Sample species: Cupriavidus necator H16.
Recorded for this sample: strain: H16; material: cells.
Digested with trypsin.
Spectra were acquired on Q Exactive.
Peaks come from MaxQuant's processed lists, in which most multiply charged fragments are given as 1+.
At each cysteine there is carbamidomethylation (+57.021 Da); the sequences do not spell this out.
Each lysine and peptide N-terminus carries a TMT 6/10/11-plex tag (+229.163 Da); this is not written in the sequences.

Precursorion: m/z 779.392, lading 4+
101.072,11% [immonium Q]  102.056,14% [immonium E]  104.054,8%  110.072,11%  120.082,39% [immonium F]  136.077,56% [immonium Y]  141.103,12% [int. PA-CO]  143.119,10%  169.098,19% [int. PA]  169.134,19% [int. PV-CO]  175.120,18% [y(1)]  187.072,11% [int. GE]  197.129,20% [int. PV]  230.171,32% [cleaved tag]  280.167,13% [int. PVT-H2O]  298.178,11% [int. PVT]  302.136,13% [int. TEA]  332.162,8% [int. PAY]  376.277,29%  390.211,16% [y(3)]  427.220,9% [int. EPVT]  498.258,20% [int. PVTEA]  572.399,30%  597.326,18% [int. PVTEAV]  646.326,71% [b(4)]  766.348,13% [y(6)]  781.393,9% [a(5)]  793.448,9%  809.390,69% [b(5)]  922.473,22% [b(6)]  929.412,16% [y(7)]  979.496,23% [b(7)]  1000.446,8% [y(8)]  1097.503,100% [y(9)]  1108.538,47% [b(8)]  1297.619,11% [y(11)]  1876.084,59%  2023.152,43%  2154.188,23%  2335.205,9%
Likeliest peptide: TAEDYLGEPVTEAVITVPAYFNDSQR (highly likely)
Mods: only the fixed ones; Calculated monoisotopic mass: 3113.5396 Da; Explained intensity: 76%; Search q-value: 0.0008; Taxon: Cupriavidus necator; Precursor neutral mass: 3113.539 Da; Stretches of unproven order: T1-D4, P9-I15, T16-V17, F21-D23, S24-Q25